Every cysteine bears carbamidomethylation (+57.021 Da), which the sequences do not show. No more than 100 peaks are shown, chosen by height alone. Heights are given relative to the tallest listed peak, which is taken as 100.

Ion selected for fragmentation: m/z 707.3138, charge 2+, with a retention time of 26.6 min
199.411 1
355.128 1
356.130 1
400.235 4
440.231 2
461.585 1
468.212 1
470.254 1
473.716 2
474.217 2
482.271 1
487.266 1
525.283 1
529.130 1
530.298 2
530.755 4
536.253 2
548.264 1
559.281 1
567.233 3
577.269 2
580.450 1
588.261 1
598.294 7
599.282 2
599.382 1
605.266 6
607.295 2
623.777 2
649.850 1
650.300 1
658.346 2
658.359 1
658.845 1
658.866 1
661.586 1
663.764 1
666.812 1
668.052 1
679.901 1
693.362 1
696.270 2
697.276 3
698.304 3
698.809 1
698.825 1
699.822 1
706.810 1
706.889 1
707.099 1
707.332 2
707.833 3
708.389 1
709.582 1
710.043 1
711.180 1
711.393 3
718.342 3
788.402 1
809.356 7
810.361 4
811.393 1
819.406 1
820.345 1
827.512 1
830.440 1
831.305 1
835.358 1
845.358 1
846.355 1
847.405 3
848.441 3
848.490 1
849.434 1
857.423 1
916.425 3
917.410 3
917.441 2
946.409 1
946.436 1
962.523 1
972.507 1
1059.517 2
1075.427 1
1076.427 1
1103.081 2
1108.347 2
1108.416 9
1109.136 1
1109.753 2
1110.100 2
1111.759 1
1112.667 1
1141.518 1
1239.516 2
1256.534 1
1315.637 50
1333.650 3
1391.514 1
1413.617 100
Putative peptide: [-17.0265]-QQDLHLES[+79.9663]PQR, probability 99%
Mods: cyclisation to pyroglutamate on the N-terminus and phosphorylation on S8 | Mass error: +3.2 ppm | Bond coverage: 7 of 10 | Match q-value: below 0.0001 | Protein: Coiled-coil domain-containing protein 86 (CCDC86, Q9H6F5) | Taxon: Homo sapiens | Precursor neutral mass: 1412.613 Da
Identified fragments:
ion	m/z
y5-H3PO4	598.29
y6	809.36
b5	605.27
y6 isotope	810.36
y3	400.24
p-H2O^2	698.30
y6-H3PO4	711.39
b8-H3PO4	916.43
b6	718.34
b7	847.41
y7-H3PO4	848.44
y4	567.23
y7^2	473.72
b10	1239.52
y7^2 isotope	474.22
y5	696.27
y8	1059.52
b4	468.21
b3	355.13
y7	946.41
p-H2O^2 isotope	698.81
b10-H3PO4	1141.52
a7	819.41

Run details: Origin (species): Homo sapiens. Cleavage enzyme: trypsin.